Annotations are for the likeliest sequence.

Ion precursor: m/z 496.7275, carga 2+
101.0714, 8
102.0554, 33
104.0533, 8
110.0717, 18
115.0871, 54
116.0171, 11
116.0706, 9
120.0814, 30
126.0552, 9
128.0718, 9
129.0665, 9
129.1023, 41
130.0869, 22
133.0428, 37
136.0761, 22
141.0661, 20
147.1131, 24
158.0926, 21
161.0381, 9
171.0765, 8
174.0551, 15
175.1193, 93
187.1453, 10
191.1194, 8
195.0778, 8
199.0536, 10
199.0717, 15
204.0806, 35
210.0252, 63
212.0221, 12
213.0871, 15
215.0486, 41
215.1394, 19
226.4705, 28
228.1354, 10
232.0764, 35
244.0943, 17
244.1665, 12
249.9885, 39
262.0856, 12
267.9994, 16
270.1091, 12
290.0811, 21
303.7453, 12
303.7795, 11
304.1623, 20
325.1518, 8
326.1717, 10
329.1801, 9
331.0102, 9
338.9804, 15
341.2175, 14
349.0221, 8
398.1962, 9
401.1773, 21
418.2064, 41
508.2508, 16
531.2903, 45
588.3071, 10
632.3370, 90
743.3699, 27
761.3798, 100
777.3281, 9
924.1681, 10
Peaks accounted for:
- 175.1193: y1
- 304.1623: y2
- 418.2064: y3
- 531.2903: y4
- 632.3370: y5
- 761.3798: y6
- 232.0764: b2
- 158.0926: y1-NH3
- 401.1773: y3-NH3
- 743.3699: y6-H2O
- 204.0806: a2
- 329.1801: internal TLN
- 102.0554: immonium E
- 133.0428: immonium C(cam)
Interpretation: AC[Carbamidomethyl]ETLNER - high
PTMs: carbamidomethylation on C2 | Formula: C38H65N13O16S | Precursor mass error: +1.2 ppm | Explained intensity: 42% | Bond coverage: 6 of 7 | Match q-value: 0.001 | Protein's organism: Drosophila melanogaster

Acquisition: The sample was obtained from Drosophila melanogaster. Sample conditions: extract: affinity pull-down. Digestion enzyme: trypsin. Instrument: Q Exactive (fragmentation by HCD).